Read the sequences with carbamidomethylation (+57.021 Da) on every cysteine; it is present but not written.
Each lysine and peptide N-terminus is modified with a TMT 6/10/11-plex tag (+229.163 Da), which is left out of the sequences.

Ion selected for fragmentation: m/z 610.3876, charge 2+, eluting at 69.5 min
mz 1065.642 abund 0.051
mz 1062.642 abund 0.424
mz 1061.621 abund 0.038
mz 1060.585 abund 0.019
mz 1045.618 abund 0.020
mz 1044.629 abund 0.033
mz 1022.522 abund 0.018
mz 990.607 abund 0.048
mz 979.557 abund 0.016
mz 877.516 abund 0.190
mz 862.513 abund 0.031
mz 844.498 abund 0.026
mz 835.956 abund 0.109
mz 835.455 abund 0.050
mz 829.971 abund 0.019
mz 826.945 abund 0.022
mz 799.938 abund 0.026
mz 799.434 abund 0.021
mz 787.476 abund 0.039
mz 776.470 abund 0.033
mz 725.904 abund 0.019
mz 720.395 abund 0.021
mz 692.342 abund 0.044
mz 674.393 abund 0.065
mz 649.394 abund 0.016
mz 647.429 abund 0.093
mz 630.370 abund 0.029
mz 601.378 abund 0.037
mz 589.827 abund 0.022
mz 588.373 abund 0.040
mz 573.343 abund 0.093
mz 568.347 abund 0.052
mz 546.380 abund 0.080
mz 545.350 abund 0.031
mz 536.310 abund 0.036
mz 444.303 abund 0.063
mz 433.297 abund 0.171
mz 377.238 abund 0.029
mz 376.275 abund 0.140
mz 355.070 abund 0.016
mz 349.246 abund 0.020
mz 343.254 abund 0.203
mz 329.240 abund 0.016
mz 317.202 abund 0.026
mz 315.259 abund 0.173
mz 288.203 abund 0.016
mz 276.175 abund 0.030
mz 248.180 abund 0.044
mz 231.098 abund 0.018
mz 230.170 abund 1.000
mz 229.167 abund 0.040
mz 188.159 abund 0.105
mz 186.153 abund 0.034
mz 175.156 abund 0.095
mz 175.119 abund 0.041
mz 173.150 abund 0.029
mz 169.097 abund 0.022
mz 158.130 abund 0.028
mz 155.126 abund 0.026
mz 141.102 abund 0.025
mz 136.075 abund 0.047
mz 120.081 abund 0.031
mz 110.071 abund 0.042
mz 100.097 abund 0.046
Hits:
- ITETLGK - 99%
Modified residues: only the fixed ones
Molecular formula: C49[13C]8H100N10[15N]2O16
Mass error: +1.4 ppm
Cleavages seen: 6 of 6
Protein: Secretoglobin family 1A member 1 (LOC102150542, A0A3Q2HLK8)
Location: 77-83
Protein's organism: Equus caballus
Precursor neutral mass: 1218.761 Da
Peptide ends: one end was not made by the enzyme
Order not fixed by the main ion series: none
Annotated peaks: 230.17 tag ion, 315.26 a(1), 343.25 b(1), 376.28 y(1), 433.30 y(2), 444.30 b(2), 545.35 a(3), 546.38 y(3), 573.34 b(3), 601.38 prec-H2O²⁺, 647.43 y(4), 674.39 b(4), 776.47 y(5), 787.48 b(5), 844.50 b(6), 877.52 y(6)

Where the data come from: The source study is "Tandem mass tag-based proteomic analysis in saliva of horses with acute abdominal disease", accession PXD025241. The sample was taken from Equus caballus. Recorded for this sample: material: saliva; mixed conditions: acute abdominal disease and healthy horses with pooled internal standard. Protease: trypsin. What were the spectra measured on? Q Exactive Plus.